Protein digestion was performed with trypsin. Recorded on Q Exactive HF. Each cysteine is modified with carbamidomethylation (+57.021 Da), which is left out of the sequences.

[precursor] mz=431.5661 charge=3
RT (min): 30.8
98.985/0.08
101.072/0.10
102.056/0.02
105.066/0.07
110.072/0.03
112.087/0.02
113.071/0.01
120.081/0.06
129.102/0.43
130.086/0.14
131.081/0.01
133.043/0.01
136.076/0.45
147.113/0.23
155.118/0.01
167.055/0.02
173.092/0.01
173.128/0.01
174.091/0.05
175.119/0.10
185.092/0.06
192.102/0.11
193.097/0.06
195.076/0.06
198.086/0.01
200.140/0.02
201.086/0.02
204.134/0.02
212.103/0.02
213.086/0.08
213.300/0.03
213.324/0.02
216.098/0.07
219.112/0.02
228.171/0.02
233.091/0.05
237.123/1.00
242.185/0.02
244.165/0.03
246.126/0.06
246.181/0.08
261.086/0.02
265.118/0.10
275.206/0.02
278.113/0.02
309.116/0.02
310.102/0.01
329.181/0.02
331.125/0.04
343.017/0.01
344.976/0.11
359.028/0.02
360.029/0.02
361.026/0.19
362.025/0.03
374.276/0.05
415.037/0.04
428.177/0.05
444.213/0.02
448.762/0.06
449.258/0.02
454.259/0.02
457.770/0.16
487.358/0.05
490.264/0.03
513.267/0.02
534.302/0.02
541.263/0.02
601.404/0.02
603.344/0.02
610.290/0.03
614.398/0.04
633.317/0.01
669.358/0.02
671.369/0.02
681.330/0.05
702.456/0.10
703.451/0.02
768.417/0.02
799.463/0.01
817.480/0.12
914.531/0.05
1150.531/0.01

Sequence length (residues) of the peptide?
Its length is 11 residues.

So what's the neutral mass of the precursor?
1291.676 Da, i.e. (m/z − 1.00728) × 3.

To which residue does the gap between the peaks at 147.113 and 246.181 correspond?
Gap 99.068: valine (V), residue mass 99.068.

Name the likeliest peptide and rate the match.
TYNPDTNLKVK (99%)

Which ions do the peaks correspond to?
129.102 = y(1)-H2O; 130.086 = y(1)-NH3; 136.076 = imm. Y; 147.113 = y(1); 185.092 = PD-CO internal; 198.086 = TN-H2O internal; 212.103 = NP internal; 213.086 = PD internal; 216.098 = TN internal; 228.171 = y(2)-H2O; 237.123 = a(2); 242.185 = LK internal; 246.181 = y(2); 265.118 = b(2); 278.113 = YN internal; 329.181 = TNL internal; 331.125 = DTN internal; 374.276 = y(3); 428.177 = NPDT internal; 444.213 = DTNL internal; 448.762 = y(8)-H2O²⁺; 449.258 = y(8)-NH3²⁺; 457.770 = y(8)²⁺; 487.358 = y(4); 541.263 = PDTNL internal; 601.404 = y(5); 669.358 = PDTNLK internal; 702.456 = y(6); 799.463 = y(7)-H2O; 817.480 = y(7); 914.531 = y(8)

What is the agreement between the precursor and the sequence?
That is an error of -0.6 ppm, since the calculated m/z is 431.5663.

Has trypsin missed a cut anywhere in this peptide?
It contains 1, located after K9.

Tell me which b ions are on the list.
b2.